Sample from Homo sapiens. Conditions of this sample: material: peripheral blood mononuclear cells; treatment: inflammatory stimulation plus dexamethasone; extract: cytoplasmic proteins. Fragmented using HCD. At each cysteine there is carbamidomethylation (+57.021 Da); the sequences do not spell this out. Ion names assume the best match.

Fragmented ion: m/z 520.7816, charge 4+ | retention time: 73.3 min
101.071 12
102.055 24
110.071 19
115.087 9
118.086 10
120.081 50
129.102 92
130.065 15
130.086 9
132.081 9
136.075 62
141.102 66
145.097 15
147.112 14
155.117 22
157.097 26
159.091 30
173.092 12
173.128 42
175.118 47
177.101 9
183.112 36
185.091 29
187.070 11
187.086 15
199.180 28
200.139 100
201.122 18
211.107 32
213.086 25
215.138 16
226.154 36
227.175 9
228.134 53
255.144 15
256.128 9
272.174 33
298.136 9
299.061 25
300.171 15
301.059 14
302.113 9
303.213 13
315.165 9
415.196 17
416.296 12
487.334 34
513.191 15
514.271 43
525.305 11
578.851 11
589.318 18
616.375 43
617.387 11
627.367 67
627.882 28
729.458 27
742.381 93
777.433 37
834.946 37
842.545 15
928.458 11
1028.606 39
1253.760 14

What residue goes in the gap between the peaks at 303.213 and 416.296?
A difference of 113.083 is observed; it matches leucine or isoleucine (L/I), residue mass 113.084.

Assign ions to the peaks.
y_1 175.118 | y_2 303.213 | y_3 416.296 | y_4 487.334 | y_5 616.375 | y_6 729.458 | y_7 842.545 | y_9 1028.606 | y_10²⁺ 578.851 | y_11 1253.760 | y_15²⁺ 777.433 | y_16²⁺ 834.946 | y_17³⁺ 589.318 | b_2 228.134 | b_3 315.165 | b_2-NH3 211.107 | b_3-NH3 298.136 | a_2 200.139 | PN(deam)GGGE internal 513.191 | PKGEL internal 525.305 | immonium E 102.055

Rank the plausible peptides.
1. NLSPN(deam)GGGEPKGELLEAIKR: 0.99